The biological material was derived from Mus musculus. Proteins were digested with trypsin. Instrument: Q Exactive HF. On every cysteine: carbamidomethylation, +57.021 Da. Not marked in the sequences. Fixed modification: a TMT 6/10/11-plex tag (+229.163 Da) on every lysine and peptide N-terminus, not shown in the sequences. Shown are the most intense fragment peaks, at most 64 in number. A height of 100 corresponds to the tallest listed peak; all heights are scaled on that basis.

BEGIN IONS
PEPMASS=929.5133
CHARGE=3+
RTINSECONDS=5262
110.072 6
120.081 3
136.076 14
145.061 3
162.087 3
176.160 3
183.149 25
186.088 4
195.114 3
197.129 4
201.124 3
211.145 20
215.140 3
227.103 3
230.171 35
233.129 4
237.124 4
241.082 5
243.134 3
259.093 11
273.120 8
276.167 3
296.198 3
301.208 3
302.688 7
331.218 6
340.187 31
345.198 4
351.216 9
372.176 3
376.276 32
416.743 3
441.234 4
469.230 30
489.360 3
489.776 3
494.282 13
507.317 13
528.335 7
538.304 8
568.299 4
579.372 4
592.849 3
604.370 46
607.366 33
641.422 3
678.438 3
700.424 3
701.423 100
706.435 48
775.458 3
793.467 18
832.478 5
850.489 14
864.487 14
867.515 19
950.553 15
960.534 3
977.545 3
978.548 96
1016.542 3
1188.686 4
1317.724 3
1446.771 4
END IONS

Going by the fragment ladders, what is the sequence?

The neutral mass of the precursor (m/z 929.5133, 3+) is 2785.518 Da.

y ladder, starting at 19.018 for water plus a proton, read from the C-terminus:
y1 376.276: +357.258 = K(+229.16)
y2 507.317: +131.041 = M
y3 604.370: +97.053 = P
y4 701.423: +97.053 = P
y5 864.487: +163.064 = Y
From the last y ion up to MH+: 1922.04 = residues left unassigned

b ladder (N-terminus first), start = proton (1.007):
b1 331.218: +330.211 = T with the terminal +229.16
b2 494.282: +163.064 = Y
b3 607.366: +113.084 = L/I
b4 706.435: +99.069 = V
b5 793.467: +87.032 = S
b6 850.489: +57.022 = G
b7 978.548: +128.059 = Q
b9 1188.686: +210.138 = perhaps L/I + P (order unknown)
b10 1317.724: +129.038 = E
b11 1446.771: +129.047 = E

The complement of y 864.487 lies 476.27 from b 1446.771: residues left unassigned

The steps fix TYLVSGQ{210.138}EE{476.27}YPPMK, where a mass stands for residues that they leave open. Any L could be I.

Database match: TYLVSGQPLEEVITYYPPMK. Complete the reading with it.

210.138 = PL (calculated 210.137)
476.27 = VITY (calculated 476.263)
Total: 2785.502 Da calculated, 2785.518 Da from the precursor.

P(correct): 99%
Fragment matches: 136.076 imm Y; 145.061 SG internal; 183.149 PL-CO internal; 186.088 GQ internal; 195.114 PP internal; 197.129 IT-H2O internal; 211.145 PL internal; 215.140 IT internal; 230.171 intact tag; 241.082 EE-H2O internal; 243.134 LE internal; 259.093 EE internal; 273.120 SGQ internal; 302.688 y3^2+; 331.218 b1; 340.187 PLE internal; 351.216 y4^2+; 372.176 LEE internal; 376.276 y1; 469.230 PLEE internal; 494.282 b2; 507.317 y2; 568.299 PLEEV internal; 579.372 a3; 604.370 y3; 607.366 b3; 678.438 a4; 701.423 y4; 706.435 b4; 775.458 b5-H2O; 793.467 b5; 832.478 b6-H2O; 850.489 b6; 864.487 y5; 950.553 a7; 960.534 b7-H2O; 978.548 b7; 1188.686 b9; 1317.724 b10; 1446.771 b11